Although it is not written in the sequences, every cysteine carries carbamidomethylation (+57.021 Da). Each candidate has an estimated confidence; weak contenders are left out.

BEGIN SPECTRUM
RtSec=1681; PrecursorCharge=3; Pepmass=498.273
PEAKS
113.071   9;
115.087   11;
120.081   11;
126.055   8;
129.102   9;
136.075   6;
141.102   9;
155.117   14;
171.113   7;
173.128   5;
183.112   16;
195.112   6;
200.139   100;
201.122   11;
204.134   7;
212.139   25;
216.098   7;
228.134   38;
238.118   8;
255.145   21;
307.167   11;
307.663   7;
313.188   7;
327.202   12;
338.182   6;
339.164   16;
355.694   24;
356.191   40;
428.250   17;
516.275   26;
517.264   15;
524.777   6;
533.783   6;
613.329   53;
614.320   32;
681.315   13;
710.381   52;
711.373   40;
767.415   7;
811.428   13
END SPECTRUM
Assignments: {"y2 +GK": 204.13, "y5 +PSQ": 516.28, "y6 +P": 613.33, "y6^2": 307.17, "y7 +P": 710.38, "y7^2": 355.69, "y8 +T": 811.43, "b2 +NI": 228.13, "b3 +V": 327.20, "b4 +T": 428.25, "y1-H2O": 129.10, "y10-NH3^2": 524.78, "a2": 200.14, "internal VT-CO": 173.13, "internal VT-H2O": 183.11, "internal PP": 195.11, "internal VT": 201.12, "internal SQ": 216.10, "internal PR[Deamidated]": 255.15, "internal TPR[Deamidated]-H2O": 338.18, "internal TPR[Deamidated]": 356.19}
What it could be:
1. NIVTPR[Deamidated]TPPPSQGK	95%
PTMs: citrullination on R6 | Elemental formula: C65H109N19O21 | Monoisotopic mass: 1491.8045 Da | Explained intensity: 66% | Backbone bonds with an ion: 8 of 13 | Source protein: Myelin basic protein (MBP, P02686) | Neutral mass: 1491.797 Da | Order taken from the database: N1-I2, P5-R6, P10-Q12, G13-K14

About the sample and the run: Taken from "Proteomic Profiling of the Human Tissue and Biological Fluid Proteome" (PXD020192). Sample: Homo sapiens. Label-free LC-MS/MS profiling of the normal human proteome across histologically normal tissues and organs collected at autopsy, combined with biological fluid data from healthy individuals. Tissues were pooled by tissue type and processed in duplicate; the runs here cover two brain regions. Experimental condition: material: frontal cortex; clinical group: normal. Enzyme used for proteolysis: trypsin. Note that the data were acquired on Q Exactive HF with HCD fragmentation.